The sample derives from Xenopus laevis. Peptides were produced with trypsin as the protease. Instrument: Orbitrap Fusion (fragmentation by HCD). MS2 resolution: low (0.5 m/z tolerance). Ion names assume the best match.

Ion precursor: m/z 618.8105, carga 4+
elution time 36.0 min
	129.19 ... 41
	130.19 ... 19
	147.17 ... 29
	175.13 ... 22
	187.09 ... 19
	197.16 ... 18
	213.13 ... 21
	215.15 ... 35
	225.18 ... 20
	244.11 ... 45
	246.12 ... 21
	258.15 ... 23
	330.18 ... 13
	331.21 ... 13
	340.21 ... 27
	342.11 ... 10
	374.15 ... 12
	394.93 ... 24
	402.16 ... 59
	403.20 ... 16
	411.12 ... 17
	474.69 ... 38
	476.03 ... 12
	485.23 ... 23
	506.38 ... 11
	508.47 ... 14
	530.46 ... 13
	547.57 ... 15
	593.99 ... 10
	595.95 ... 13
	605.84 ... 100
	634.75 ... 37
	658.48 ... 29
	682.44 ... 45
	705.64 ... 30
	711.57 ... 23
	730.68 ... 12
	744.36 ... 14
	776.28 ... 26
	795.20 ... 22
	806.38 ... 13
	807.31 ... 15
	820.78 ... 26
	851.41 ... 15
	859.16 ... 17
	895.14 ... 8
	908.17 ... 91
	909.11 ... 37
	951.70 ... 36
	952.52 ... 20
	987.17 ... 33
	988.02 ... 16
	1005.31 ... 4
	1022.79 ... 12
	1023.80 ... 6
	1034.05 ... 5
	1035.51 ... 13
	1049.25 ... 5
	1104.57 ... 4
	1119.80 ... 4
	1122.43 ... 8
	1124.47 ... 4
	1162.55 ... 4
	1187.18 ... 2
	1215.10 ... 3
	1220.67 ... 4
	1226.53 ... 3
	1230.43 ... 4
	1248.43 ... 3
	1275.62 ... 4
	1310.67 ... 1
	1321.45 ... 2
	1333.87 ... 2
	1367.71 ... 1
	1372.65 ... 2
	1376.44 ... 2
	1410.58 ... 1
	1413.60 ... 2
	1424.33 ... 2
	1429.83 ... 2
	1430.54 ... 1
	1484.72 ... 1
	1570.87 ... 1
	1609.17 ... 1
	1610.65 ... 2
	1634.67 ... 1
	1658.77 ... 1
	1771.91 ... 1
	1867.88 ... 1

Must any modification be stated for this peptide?
No.

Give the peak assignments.
y1 175.13, y2 246.12, y4 476.03, y10 1230.43, y12++ 730.68, y13++ 795.20, y13+++ 530.46, y15++ 908.17, y15+++ 605.84, y16++ 951.70, y16+++ 634.75, y17++ 987.17, y18++ 1022.79, y18+++ 682.44, y20+++ 744.36, b2-H2O 225.18, b3-H2O 340.21, b4-H2O 411.12, b11-NH3 1124.47, a2 215.15, a3 330.18, b7 or y17+++ 658.48

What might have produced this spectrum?
1. ELDAAASPEEKTRLNEELTEAR	near certain, 99%